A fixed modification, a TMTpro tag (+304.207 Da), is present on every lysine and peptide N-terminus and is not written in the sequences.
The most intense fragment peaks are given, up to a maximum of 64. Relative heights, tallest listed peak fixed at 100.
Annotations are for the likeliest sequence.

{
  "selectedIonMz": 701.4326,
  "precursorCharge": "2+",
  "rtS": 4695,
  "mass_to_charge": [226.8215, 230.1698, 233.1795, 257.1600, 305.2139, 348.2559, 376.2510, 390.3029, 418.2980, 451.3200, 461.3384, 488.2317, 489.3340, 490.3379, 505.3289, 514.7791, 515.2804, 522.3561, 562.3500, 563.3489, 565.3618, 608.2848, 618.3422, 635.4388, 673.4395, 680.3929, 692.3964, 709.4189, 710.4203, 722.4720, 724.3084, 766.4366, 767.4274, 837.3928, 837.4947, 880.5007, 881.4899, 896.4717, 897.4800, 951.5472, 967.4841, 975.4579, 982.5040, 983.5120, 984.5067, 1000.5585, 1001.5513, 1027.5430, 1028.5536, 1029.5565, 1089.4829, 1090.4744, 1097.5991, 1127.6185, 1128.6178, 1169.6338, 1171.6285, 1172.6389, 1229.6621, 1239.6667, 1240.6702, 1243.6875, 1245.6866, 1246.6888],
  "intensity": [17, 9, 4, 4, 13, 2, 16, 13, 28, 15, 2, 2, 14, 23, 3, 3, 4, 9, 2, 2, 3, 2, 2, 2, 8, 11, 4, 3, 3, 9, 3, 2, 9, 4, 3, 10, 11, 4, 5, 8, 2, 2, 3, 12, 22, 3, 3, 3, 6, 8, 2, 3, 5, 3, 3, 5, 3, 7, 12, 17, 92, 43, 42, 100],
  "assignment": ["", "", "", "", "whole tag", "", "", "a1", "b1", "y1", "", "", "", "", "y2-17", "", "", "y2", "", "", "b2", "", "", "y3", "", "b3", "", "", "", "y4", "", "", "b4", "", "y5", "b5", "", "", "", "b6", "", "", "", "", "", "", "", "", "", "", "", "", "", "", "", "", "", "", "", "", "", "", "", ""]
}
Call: LFDSLAK
Posterior probability: 0.99
Mods: only the fixed ones; Elemental formula: C53[13C]14H110N10[15N]4O17; Matched intensity: 20%; Order not shown by the fragments: none
Another precursor seems to contribute: ISGFGNFVVR, 2+, precursor 700.40. Ions: 562.3500 -> b3 | 709.4189 -> b4 | 766.4366 -> b5 | 982.5040 -> y9

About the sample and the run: Proteins were proteolysed with trypsin. Data acquired on Orbitrap Fusion Lumos.